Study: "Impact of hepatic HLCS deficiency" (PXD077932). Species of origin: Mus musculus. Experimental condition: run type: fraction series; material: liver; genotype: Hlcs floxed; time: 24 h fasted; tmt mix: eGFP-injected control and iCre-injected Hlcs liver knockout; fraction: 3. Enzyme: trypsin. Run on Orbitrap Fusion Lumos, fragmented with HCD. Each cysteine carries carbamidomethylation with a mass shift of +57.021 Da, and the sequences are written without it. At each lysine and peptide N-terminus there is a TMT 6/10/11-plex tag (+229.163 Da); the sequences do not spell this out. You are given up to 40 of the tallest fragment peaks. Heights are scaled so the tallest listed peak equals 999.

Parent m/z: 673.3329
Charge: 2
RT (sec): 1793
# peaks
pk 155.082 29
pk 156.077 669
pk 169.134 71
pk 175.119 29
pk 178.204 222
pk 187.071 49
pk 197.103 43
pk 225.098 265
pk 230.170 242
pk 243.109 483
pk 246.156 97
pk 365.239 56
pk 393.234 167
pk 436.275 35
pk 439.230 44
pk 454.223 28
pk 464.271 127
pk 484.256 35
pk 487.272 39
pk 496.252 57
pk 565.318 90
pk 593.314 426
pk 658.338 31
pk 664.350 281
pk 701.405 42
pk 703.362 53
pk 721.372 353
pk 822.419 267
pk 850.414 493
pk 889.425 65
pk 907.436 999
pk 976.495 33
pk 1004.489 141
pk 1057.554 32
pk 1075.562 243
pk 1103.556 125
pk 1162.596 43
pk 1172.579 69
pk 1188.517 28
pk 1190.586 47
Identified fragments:
ion	m/z
int. GP	155.082
y1	156.077
int. GE	187.071
y2-H2O	225.098
cleaved tag	230.170
y2	243.109
a1	365.239
b1	393.234
a2	436.275
y4	439.230
b2	464.271
y5	496.252
a3	565.318
b3	593.314
b4	664.350
b5-H2O	703.362
b5	721.372
a6	822.419
b6	850.414
b7-H2O	889.425
b7	907.436
a8	976.495
b8	1004.489
a9	1075.562
b9	1103.556
a10	1162.596
b10-H2O	1172.579
b10	1190.586
Sequences that fit:
- YAEAGEGPVSH (99%)
Modifications: only the fixed ones
Chemical formula: C56[13C]4H89N14[15N]O20
Mass error: -0.0 ppm
Cleavages seen: 10 of 10
Organism: Mus musculus
Cleavage: one end was not made by the enzyme
Residues whose order the peaks leave open: none